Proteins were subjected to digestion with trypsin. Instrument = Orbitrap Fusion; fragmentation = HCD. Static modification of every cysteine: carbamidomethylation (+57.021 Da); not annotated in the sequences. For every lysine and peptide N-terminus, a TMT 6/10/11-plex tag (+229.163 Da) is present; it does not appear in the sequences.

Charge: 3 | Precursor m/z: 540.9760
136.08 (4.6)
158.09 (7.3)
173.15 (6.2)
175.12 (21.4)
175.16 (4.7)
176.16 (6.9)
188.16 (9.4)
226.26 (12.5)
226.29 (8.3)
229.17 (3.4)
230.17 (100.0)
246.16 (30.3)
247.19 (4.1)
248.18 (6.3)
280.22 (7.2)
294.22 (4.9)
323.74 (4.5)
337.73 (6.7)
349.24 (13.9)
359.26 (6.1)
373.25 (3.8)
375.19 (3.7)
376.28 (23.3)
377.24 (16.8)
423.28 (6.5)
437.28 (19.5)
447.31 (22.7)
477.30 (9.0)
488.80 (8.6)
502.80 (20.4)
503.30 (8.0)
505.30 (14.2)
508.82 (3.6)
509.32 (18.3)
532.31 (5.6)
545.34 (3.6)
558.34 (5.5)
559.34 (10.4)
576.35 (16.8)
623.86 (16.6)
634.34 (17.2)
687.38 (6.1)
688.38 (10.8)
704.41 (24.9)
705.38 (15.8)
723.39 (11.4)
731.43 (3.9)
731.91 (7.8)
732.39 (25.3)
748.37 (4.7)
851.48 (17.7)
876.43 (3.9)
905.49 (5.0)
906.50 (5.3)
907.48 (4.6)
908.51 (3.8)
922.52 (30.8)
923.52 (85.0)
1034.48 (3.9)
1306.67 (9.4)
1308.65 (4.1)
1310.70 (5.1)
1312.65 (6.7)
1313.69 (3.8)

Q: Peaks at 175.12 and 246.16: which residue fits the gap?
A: Observed difference: 71.04. Matching residue: alanine (A). Residue mass: 71.04.

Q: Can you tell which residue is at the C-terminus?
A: Arginine, i.e. R.

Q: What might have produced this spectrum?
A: KSAQMLEEAR (confidence 0.99)

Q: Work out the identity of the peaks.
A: y1-NH3 (158.09), y1 (175.12), whole tag (230.17), y2 (246.16), b1²⁺ (294.22), b2²⁺ (337.73), b3²⁺ (373.25), y3 (375.19), b4²⁺ (437.28), b5²⁺ (502.80), b6²⁺ (559.34), b7²⁺ (623.86), b8²⁺ (688.38), y6 (748.37), y7 (876.43), y9 (1034.48)

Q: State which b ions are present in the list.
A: b1, b2, b3, b4, b5, b6, b7 and b8.